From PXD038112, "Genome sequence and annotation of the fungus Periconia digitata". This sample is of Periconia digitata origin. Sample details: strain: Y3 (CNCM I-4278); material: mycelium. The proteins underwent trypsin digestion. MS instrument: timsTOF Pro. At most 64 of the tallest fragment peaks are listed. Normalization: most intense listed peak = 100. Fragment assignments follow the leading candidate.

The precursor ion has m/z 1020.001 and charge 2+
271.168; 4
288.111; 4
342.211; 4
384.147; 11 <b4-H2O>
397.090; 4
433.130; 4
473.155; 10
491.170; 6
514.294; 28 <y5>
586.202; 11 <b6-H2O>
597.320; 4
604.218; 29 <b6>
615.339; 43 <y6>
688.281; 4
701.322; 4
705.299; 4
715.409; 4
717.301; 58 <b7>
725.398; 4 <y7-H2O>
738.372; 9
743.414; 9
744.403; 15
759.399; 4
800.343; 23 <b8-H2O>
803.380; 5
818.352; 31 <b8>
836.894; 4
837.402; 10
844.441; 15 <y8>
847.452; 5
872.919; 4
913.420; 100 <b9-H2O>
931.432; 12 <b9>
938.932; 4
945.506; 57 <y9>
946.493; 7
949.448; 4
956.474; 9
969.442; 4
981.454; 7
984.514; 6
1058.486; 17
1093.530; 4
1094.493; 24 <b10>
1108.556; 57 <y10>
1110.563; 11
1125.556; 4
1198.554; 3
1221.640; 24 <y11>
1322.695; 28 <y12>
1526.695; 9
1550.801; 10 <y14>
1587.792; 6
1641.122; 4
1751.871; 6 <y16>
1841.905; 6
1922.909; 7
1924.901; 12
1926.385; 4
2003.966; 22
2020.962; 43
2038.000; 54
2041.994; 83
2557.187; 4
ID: [Acetyl]-ASSNSDITLYTTQTPNGVK
Posterior probability: 0.99
Competing matches: none
Modifications: acetylation on the N-terminus; Explained intensity: 56%; Bond coverage: 10 of 18; Protein's organism: Periconia digitata